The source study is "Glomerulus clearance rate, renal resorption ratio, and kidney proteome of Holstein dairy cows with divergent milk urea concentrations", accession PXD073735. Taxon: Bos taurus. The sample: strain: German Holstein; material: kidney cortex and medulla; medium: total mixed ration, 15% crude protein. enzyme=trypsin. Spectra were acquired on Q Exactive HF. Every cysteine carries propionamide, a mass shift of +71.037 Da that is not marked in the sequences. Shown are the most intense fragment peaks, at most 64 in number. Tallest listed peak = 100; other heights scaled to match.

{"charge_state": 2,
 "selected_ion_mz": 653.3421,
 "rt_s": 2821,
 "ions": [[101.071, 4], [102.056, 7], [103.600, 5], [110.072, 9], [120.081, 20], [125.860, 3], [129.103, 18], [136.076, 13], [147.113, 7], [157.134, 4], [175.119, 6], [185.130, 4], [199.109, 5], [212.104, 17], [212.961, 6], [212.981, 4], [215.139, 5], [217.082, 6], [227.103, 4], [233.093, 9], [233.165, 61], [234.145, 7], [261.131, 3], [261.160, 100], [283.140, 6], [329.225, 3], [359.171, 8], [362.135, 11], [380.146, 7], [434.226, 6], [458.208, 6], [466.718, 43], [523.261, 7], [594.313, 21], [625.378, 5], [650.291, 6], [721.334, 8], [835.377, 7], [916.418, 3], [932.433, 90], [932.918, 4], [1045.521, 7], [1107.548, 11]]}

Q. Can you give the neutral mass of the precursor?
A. Mass (neutral) 1304.670 Da, computed as (m/z − 1.00728) × 2.

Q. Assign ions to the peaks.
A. 102.056 = Imm-E, 120.081 = Imm-F, 129.103 = y1-H2O, 147.113 = y1, 212.104 = int(PN), 217.082 = int(SQ[Deamidated]), 233.165 = a2, 234.145 = y2, 261.160 = b2, 283.140 = int(PNA), 434.226 = y4, 458.208 = y9-NH3(2+), 466.718 = y9(2+), 523.261 = y10(2+), 650.291 = y6, 721.334 = y7, 835.377 = y8, 932.433 = y9, 1045.521 = y10

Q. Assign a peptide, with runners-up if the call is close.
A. {"FLIPNASQ[Deamidated]AESK": 0.85}

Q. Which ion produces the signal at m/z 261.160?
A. The ion b2 accounts for m/z 261.160: the first 2 residues (FL), charge 1+.